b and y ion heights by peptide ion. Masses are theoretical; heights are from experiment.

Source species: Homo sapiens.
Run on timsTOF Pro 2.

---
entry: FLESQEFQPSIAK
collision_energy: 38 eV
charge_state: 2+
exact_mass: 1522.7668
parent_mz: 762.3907
mz_values: [1377.668,1376.706,1306.631,1263.622,1134.579,1047.547,1009.463,919.488,881.404,790.446,734.336,643.377,605.293,515.319,477.234,390.202,261.160,218.150]
intensity_values: [18,16,18,16,32,7,20,100,53,57,8,30,38,100,31,69,32,73]
annotation: ["b12+","y12+","b11+","y11+","y10+","y9+","b8+","y8+","b7+","y7+","b6+","y6+","b5+","y5+","b4+","b3+","b2+","y2+"]

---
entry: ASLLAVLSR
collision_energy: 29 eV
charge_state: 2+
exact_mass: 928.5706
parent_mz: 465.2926
mz_values: [771.509,658.425,545.341,474.303,385.245,375.235,272.160]
intensity_values: [59,45,100,86,24,24,36]
annotation: ["y7+","y6+","y5+","y4+","b4+","y3+","b3+"]

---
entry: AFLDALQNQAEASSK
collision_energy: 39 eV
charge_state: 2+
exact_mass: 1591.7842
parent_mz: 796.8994
mz_values: [1446.686,1374.686,1359.654,1272.622,1261.602,1201.585,1146.575,1075.538,1072.542,1001.505,962.454,873.446,834.395,759.404,720.352,631.345,592.294,521.257,518.261,447.224,392.214,332.197,321.177]
intensity_values: [18,19,11,25,12,8,17,24,23,13,47,12,50,33,39,18,100,55,43,41,25,29,15]
annotation: ["b14+","y13+","b13+","b12+","y12+","b11+","y11+","y10+","b10+","b9+","y9+","b8+","y8+","b7+","y7+","b6+","y6+","y5+","b5+","b4+","y4+","b3+","y3+"]

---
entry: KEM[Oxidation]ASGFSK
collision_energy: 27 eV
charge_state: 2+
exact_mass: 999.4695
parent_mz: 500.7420
mz_values: [872.382,854.371,743.339,596.304,563.249,525.267]
intensity_values: [49,32,58,63,37,100]
annotation: ["y8+","b8+","y7+","y6+","b5+","y5+"]

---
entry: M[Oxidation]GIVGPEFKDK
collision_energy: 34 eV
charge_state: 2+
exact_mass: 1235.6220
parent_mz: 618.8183
mz_values: [1090.524,1032.572,919.488,820.420,537.303,318.148,262.140]
intensity_values: [54,27,87,44,66,69,100]
annotation: ["b10+","y9+","y8+","y7+","y4+","b3+","y2+"]

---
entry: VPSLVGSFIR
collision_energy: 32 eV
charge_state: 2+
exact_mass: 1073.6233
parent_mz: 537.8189
mz_values: [975.562,878.509,791.477,678.393,579.325,522.303,496.313,435.271,397.245,288.203,284.160]
intensity_values: [33,100,56,56,50,12,29,12,17,13,20]
annotation: ["y9+","y8+","y7+","y6+","y5+","y4+","b5+","y3+","b4+","y2+","b3+"]

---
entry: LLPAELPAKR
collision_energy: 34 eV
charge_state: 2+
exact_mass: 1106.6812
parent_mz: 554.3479
mz_values: [881.520,784.468,713.430,584.388,471.304,227.175]
intensity_values: [99,69,62,78,100,36]
annotation: ["y8+","y7+","y6+","y5+","y4+","b2+"]